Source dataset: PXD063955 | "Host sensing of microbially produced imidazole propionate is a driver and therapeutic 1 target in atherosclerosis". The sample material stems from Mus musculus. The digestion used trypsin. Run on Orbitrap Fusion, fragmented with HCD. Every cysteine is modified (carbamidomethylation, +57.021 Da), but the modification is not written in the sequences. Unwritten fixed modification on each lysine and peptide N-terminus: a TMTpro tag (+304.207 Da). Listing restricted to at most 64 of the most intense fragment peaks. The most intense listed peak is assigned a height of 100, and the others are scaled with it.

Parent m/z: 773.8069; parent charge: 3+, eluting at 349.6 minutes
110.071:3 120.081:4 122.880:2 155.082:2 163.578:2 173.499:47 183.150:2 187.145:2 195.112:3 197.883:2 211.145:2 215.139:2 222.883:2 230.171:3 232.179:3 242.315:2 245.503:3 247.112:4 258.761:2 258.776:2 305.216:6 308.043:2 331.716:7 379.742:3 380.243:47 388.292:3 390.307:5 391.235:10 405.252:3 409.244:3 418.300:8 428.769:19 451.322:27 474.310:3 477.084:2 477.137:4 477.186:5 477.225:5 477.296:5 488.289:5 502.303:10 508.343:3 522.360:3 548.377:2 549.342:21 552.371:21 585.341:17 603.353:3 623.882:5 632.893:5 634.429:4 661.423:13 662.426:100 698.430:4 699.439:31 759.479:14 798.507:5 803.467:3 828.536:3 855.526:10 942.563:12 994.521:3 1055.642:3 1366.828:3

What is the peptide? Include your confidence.
LMLPPPPLTISGVFTK
Confidence in the match: 0.99
Next best: none

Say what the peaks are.
| m/z | ion |
|---|---|
| 451.322 | y(1) |
| 552.371 | y(2) |
| 699.439 | y(3) |
| 798.507 | y(4) |
| 855.526 | y(5) |
| 942.563 | y(6) |
| 1055.642 | y(7) |
| 1366.828 | y(10) |
| 418.300 | b(1) |
| 549.342 | b(2) |
| 662.426 | b(3) |
| 759.479 | b(4) |
| 390.307 | a(1) |
| 634.429 | a(3) |
| 183.150 | LP-CO internal |
| 187.145 | LT-CO internal |
| 195.112 | PP internal |
| 211.145 | LP internal |
| 215.139 | LT internal |
| 405.252 | LPPP internal |
| 409.244 | PPLT internal |
| 502.303 | PPPPL internal |
| 603.353 | PPPPLT internal |
| 120.081 | imm(F) |
| 305.216 | intact tag |